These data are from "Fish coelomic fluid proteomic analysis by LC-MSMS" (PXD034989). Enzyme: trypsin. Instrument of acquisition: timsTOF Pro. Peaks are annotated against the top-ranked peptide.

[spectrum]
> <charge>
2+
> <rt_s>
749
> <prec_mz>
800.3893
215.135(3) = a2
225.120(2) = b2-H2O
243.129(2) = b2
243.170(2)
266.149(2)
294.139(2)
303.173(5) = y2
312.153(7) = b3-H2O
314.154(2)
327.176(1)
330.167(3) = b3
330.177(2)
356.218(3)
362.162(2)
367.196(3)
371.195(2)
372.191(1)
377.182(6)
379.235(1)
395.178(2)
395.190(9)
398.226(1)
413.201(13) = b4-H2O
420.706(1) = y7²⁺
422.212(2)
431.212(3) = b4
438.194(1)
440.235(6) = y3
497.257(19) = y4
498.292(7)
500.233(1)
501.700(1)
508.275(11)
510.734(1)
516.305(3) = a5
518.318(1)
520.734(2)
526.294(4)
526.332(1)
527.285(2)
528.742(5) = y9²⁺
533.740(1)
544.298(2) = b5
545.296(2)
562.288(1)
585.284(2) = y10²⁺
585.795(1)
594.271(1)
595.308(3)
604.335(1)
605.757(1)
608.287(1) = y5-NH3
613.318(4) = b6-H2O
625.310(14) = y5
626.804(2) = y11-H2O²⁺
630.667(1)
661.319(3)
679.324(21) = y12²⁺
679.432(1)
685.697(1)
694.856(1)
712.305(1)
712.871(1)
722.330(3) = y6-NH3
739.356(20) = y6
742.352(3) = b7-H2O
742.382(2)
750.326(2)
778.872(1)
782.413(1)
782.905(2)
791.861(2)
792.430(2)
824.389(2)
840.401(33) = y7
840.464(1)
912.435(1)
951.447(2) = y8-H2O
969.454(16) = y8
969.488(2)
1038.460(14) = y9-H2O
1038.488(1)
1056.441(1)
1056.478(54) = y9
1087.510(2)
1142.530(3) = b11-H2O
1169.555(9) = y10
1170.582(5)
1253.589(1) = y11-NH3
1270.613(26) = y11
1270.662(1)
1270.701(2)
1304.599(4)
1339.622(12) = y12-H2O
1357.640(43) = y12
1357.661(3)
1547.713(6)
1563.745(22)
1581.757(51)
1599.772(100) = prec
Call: ELSTLSETNQGHQR (prob. 0.99)
Formula: C64H106N22O26
Calculated monoisotopic mass: 1598.7649 Da
Share of listed intensity explained: 68%
Observed mass: 1598.764 Da
Order taken from the database: E1-L2, Q13-R14